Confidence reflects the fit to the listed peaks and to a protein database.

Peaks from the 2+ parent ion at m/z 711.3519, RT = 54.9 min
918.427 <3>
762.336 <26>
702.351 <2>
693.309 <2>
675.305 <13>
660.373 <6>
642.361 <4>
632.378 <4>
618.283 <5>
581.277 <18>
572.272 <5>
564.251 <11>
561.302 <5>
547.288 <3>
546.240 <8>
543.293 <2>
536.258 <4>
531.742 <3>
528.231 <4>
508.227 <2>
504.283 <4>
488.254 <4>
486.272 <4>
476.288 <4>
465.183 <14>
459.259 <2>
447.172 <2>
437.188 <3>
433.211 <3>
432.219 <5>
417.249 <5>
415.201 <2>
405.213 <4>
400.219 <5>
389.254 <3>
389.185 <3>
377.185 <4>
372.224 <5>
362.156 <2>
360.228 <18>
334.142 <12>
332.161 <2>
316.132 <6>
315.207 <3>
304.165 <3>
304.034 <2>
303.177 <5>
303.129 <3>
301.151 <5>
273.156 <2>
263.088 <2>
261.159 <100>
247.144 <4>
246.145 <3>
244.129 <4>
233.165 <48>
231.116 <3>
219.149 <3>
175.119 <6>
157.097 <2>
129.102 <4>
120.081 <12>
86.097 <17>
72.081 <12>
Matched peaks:
  175.119 y1 +R
  389.254 y3 +TL
  504.283 y4 +D
  561.302 y5 +G
  660.373 y6 +V
  762.336 b6
  918.427 b8 +VG
  372.224 y3-NH3
  486.272 y4-H2O
  543.293 y5-H2O
  642.361 y6-H2O
  400.219 y7-NH3++
  508.227 b9-H2O++
  702.351 prec-H2O++
  72.081 imm. V
  86.097 imm. L/I
Rank 1: (+42.01)-EGYDVRVGDTLR
Probability correct: 0.90
Alternative assignments: none close
Bond coverage: 5 of 11; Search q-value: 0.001; Organism: Cryptococcus neoformans; Stretches of unproven order: E1-R6, T10-L11

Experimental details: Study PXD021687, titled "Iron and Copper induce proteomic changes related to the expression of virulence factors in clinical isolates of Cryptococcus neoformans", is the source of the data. The biological source of the sample is Cryptococcus neoformans VNI. Conditions of this sample: strain: clinical isolate 2807 (VNI); material: cytoplasmic protein extract of yeast cells; medium: minimal medium. The peptides result from digestion with trypsin. MS/MS acquired on Q Exactive HF.